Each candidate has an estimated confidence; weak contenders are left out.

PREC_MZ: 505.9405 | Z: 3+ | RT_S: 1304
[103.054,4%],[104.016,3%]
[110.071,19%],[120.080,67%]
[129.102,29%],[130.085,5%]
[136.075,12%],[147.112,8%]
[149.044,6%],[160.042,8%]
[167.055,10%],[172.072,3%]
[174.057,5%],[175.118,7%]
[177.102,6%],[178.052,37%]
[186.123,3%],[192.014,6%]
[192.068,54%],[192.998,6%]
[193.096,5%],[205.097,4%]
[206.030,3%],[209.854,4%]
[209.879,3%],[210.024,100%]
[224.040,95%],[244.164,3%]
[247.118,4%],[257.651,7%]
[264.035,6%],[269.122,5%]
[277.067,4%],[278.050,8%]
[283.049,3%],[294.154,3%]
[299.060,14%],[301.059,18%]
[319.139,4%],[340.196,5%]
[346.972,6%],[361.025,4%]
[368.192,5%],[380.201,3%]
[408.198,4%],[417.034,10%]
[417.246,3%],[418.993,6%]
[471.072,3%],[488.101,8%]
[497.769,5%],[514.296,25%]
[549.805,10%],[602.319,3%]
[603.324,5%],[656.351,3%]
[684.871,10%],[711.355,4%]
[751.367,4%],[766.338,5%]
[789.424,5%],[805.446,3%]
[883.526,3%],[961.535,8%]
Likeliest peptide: FGNVHGVYKPGNVK
Match probability: 99%
Competing matches: nothing close
Calculated monoisotopic mass: 1514.7994 Da
Explained intensity: 32%
Precursor neutral mass: 1514.800 Da
Peak labels: 120.08: Imm-F, 129.10: y1-H2O, 514.30: y5, 110.07: Imm-H, 136.08: Imm-Y, 549.81: y10++, 684.87: y13++, 147.11: y1, 961.54: y9, 257.65: y5++, 177.10: a2, 368.19: int(PGNV), 130.09: y1-NH3, 269.12: int(PGN), 711.36: b7, 205.10: b2, 319.14: b3, 408.20: int(GNVH), 805.45: y7, 294.15: int(VHG), 417.25: y4

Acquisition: Digested with trypsin. Analysis was carried out on Q Exactive HF.